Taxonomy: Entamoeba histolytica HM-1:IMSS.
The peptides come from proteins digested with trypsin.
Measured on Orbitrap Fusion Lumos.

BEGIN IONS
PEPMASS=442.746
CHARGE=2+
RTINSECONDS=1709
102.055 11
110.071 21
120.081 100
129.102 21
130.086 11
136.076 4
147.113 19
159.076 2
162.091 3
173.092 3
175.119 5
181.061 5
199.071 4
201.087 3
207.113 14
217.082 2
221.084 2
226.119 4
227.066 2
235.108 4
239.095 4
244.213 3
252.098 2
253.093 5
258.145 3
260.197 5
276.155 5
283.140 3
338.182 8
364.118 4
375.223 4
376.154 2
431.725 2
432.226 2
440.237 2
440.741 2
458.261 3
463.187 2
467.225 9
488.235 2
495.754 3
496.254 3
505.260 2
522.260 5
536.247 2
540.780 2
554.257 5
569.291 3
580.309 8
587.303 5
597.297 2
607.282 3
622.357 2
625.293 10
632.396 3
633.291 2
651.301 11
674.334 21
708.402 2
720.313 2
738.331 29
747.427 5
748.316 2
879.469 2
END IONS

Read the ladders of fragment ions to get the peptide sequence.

The precursor is at m/z 442.746, its charge is 2+, and its neutral mass is 883.477 Da.

From the C-terminus, the y series, with water plus one proton (19.018) as its origin:
y1 147.113: +128.095 = K
y2 260.197: +113.084 = L/I
y(n) 632.396: +372.199 = a gap of unknown composition
y(n) 747.427: +115.031 = D
Last y -> MH+ (whole peptide): 137.06 = H

The b series is read from the N-terminus and starts from a proton (1.007):
b2 253.093: +252.086 = a gap, perhaps D + H
b(n) 554.257: +301.164 = a gap of unknown composition
b(n) 625.293: +71.036 = A
From the end of the b ladder to the whole peptide (MH+, less water): 241.18 = a gap, perhaps K + L/I

Combined: HD<gap 301.164>ALK. These steps give only the mass of each gap. L is written for L/I.

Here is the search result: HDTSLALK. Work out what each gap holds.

- TSL: calculated 301.164, observed 301.164
Calculated mass 883.476 Da; observed 883.477 Da.

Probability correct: 0.99
Marked peaks: 129.102 y1-H2O; 110.071 Imm-H; 147.113 y1; 130.086 y1-NH3; 625.293 b6; 253.093 b2; 747.427 y7; 554.257 b5; 260.197 y2; 607.282 b6-H2O; 632.396 y6; 536.247 b5-H2O; 597.297 a6
Probably co-isolated: EDAEGNKIEYR, 3+, precursor 441.88. Ions: 175.119 y1; 338.182 y2; 467.225 y3; 580.309 y4; 708.402 y5; 879.469 y7